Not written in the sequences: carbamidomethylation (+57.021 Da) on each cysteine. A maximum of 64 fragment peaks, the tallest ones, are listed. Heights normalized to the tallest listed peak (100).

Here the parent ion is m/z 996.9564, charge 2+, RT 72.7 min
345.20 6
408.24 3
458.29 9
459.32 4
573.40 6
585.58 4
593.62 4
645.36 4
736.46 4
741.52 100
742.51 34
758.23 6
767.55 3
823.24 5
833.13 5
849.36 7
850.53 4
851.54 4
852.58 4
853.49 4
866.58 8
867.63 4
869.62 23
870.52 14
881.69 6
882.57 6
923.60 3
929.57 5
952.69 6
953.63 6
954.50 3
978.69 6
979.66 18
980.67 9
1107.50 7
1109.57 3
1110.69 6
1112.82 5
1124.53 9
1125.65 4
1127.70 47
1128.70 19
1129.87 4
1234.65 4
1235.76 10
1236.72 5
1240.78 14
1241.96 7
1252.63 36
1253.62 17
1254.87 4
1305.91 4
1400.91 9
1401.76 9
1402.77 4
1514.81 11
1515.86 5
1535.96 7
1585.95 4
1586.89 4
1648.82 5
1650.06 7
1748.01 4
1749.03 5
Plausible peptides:
1. MFEANCIEEQPADIVAR (secure, 99%)
Modified residues: only the fixed ones; Elemental formula: C84H133N23O29S2; Precursor mass error: -4.9 ppm; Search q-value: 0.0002; Protein: Uncharacterized protein (MXAN_0048, Q1DG92); Location: 1-17; Observed mass: 1991.898 Da; Order not fixed by the main ion series: M1-E3, P11-A12, A16-R17
Fragment annotation:
- 345.20: y3
- 408.24: b3
- 458.29: y4
- 459.32: y4 iso1
- 573.40: y5
- 736.46: b6-NH3
- 741.52: y7
- 742.51: y7 iso1
- 758.23: y13^2+
- 849.36: b7-NH3
- 850.53: b7-NH3 iso1
- 851.54: y8-H2O
- 866.58: b7
- 867.63: b7 iso1
- 869.62: y8
- 870.52: y8 iso1
- 1107.50: b9-NH3
- 1110.69: y10-NH3
- 1124.53: b9
- 1125.65: b9 iso1
- 1127.70: y10
- 1128.70: y10 iso1
- 1234.65: b10-H2O
- 1240.78: y11
- 1241.96: y11 iso1
- 1252.63: b10
- 1253.62: b10 iso1
- 1400.91: y12
- 1401.76: y12 iso1
- 1514.81: y13
- 1515.86: y13 iso1
- 1585.95: y14
- 1586.89: y14 iso1
- 1648.82: b14
- 1748.01: b15
- 1749.03: b15 iso1

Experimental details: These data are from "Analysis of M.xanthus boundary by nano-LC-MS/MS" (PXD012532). The sample comes from Myxococcus xanthus DK 1622. Proteomics of Myxococcus xanthus colony boundaries formed between wild-type DK1622 and the incompatible immunity mutant ΔMXAN_0049 on agar plates. Cells from the boundary zone are compared with cells from non-boundary interaction zones (DK1622 against DK1622 and ΔMXAN_0049 against ΔMXAN_0049), with three biological replicates each. Proteolysis: trypsin. Peptides were fragmented with CID and the spectra were recorded on LTQ Orbitrap Velos. Low-resolution MS/MS; allow 0.5 m/z on fragment masses.